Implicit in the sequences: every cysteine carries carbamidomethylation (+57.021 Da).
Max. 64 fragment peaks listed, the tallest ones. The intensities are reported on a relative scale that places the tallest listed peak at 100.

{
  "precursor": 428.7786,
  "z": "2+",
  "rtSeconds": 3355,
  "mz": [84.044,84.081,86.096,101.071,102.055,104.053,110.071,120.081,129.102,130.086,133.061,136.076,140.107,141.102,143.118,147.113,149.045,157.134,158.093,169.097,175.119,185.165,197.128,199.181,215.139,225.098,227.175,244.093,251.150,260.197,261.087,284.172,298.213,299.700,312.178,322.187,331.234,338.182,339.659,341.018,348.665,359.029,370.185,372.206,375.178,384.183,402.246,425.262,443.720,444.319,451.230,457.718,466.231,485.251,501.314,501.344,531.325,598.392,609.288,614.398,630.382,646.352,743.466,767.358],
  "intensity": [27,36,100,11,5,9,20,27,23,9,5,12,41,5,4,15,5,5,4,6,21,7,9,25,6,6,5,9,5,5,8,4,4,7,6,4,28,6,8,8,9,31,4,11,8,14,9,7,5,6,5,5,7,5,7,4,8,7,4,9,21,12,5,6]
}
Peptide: IIADIK[+56.0262]K [highly likely]
Modified residues: propionylation on K6; Mass error: -0.4 ppm; Share of listed intensity explained: 37%; Cleavages seen: 6 of 6; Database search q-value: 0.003; Residues whose order the peaks leave open: none
Peak assignments:
immonium K-NH3 84.08
immonium L/I 86.10
y1-H2O 129.10
y1-NH3 130.09
y1 147.11
a2 199.18
b2 227.18
b3 298.21
y2 331.23
y3 444.32
y5 630.38
y6 743.47

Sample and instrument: Species listed for the study: Escherichia coli and Homo sapiens. The study tests whether pre-fixing cells with 4% formaldehyde, optionally followed by Triton X-100 permeabilization, preserves cell structure and improves in situ protein labeling and crosslinking for crosslinking mass spectrometry. These runs are monovalent NHS-ester labeling experiments in A549 lung carcinoma cells, comparing live cells with formaldehyde-fixed and fixed plus permeabilized cells, to measure the percent of the proteome labeled. Sample details: strain: A549; material: cells; treatment: no fixation; dose: 1 mM labeling reagent; time: 30 min labeling; medium: Ham's F-12K with 10% FBS. The digest was prepared with trypsin. Instrument = Orbitrap Eclipse; fragmentation = HCD.